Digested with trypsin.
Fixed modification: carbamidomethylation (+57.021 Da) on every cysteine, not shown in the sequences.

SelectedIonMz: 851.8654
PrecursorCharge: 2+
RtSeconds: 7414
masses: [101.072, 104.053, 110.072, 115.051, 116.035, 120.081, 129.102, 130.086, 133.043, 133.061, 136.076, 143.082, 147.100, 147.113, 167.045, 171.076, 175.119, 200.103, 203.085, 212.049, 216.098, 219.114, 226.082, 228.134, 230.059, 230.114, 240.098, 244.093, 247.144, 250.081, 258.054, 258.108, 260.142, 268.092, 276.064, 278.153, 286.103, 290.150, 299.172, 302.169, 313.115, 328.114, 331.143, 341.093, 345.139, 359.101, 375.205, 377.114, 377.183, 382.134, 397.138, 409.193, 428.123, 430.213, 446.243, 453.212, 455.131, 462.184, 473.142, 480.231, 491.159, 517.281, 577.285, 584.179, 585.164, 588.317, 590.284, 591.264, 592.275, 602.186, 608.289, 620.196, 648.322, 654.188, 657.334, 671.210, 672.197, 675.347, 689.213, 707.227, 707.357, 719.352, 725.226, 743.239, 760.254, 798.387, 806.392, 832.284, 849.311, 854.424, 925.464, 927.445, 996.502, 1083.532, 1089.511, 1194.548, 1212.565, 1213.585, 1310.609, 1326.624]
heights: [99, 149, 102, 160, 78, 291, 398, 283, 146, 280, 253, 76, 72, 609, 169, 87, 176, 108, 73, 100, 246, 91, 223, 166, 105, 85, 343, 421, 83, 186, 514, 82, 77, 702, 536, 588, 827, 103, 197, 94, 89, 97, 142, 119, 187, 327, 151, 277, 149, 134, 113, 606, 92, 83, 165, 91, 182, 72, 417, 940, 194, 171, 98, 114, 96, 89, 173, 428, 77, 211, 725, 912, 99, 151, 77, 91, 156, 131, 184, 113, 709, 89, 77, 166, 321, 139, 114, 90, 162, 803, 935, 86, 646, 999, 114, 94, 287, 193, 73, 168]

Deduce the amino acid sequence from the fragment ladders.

The precursor appears at m/z 851.8654 with charge 2+; its neutral mass is 1701.716 Da.

For the y series, read from the C-terminus and start from water plus a proton (19.018):
y1 147.113: +128.095 = K
y2 278.153: +131.040 = M
y3 409.193: +131.040 = M
y4 480.231: +71.038 = A
y5 608.289: +128.058 = Q
y6 707.357: +99.068 = V
y7 854.424: +147.067 = F
y8 925.464: +71.040 = A
y9 996.502: +71.038 = A
y10 1083.532: +87.030 = S
y11 1212.565: +129.033 = E
y12 1326.624: +114.059 = N
MH+ minus the last y ion: 376.10 = a gap, left open

We read the b series from the N-terminus, starting from a proton (1.007):
b1 116.035: +115.028 = tentatively D
b2 276.064: +160.029 = C(+57.02)
b3 377.114: +101.050 = T
b4 491.159: +114.045 = N
b5 620.196: +129.037 = E
b6 707.227: +87.031 = S
b8 849.311: +142.084 = tentatively A + A

Combined: [gap 115.028]CTNESAAFVQAMMK. These steps give only the mass of each gap.

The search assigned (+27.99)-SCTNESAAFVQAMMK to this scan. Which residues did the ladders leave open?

- (+27.99)-S: calculated 115.027, observed 115.028
Total: 1701.716 Da calculated, 1701.716 Da from the precursor.

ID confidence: very likely
Close rivals: S(+27.99)CTNESAAFVQAMMK - long shot
Ions assigned for the first candidate:
* 1083.532 = y10
* 480.231 = y4
* 925.464 = y8
* 620.196 = b5
* 854.424 = y7
* 608.289 = y5
* 707.357 = y6
* 996.502 = y9
* 147.113 = y1
* 409.193 = y3
* 278.153 = y2
* 276.064 = b2
* 258.054 = b2-H2O
* 591.264 = y5-NH3
* 244.093 = int. NE
* 473.142 = b4-H2O
* 129.102 = y1-H2O
* 359.101 = b3-H2O
* 760.254 = b7-H2O
* 120.081 = imm. F
* 1212.565 = y11
* 130.086 = y1-NH3
* 377.114 = b3
* 216.098 = int. TN
* 226.082 = int. NE-H2O
* 602.186 = b5-H2O
* 299.172 = int. VQA
* 491.159 = b4
* 345.139 = int. TNE
* 689.213 = b6-H2O
* 1326.624 = y12
* 228.134 = int. VQ
* 446.243 = int. AFVQ
* 849.311 = b8
* 375.205 = int. FVQ
* 104.053 = imm. M
* 377.183 = int. SAAF
* 133.043 = imm. C(cam)
* 331.143 = int. QAM
* 707.227 = b6
* 200.103 = int. QA
* 290.150 = int. AAF
* 101.072 = imm. Q
* 1194.548 = y11-H2O
* 219.114 = int. AF
* 832.284 = b8-NH3
* 230.114 = int. SAA
* 247.144 = int. FV
* 430.213 = int. VQAM
* 116.035 = b1
* 260.142 = y2-H2O
* 143.082 = int. AA
* 203.085 = int. AM
* 462.184 = int. QAMM